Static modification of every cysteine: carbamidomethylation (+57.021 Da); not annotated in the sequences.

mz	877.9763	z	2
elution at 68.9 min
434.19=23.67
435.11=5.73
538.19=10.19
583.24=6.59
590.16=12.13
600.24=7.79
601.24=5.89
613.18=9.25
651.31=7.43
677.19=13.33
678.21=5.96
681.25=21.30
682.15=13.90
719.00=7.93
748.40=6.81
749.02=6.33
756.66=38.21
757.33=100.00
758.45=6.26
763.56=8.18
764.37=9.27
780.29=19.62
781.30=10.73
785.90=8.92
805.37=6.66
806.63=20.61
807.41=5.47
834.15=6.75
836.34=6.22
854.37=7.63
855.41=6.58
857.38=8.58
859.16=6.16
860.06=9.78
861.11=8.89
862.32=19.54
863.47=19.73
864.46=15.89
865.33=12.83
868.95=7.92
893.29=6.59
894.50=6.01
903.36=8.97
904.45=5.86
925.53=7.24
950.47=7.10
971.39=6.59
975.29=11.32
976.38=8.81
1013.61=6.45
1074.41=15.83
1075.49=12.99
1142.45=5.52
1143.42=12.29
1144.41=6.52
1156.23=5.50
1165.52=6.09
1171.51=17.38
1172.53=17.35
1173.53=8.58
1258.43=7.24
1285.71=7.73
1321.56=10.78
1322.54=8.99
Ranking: {"(+42.01)-TVPQNVVLGQSGVTWK": 0.99}
Mods: acetylation on the N-terminus
Elemental formula: C79H127N21O24
Monoisotopic mass: 1753.9363 Da
Backbone bonds with an ion: 9 of 15
Measured neutral mass: 1753.938 Da
Assignments:
m/z 757.33: y14^2
m/z 434.19: y3
m/z 681.25: b6
m/z 780.29: b7
m/z 862.32: y8
m/z 1074.41: y10
m/z 677.19: y6
m/z 1075.49: y10 isotope
m/z 590.16: y5
m/z 975.29: y9
m/z 1321.56: b13
m/z 781.30: b7 isotope
m/z 538.19: y10^2
m/z 1322.54: b13 isotope
m/z 976.38: y9 isotope
m/z 1173.53: y11
m/z 868.95: parent-H2O^2
m/z 950.47: b9
m/z 805.37: y7
m/z 893.29: b8
m/z 1165.52: b11
m/z 678.21: y6 isotope
m/z 435.11: y3 isotope

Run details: Proteolytic enzyme: trypsin. Fragmentation was carried out by CID. Expect fragment mass errors of up to 0.5 m/z.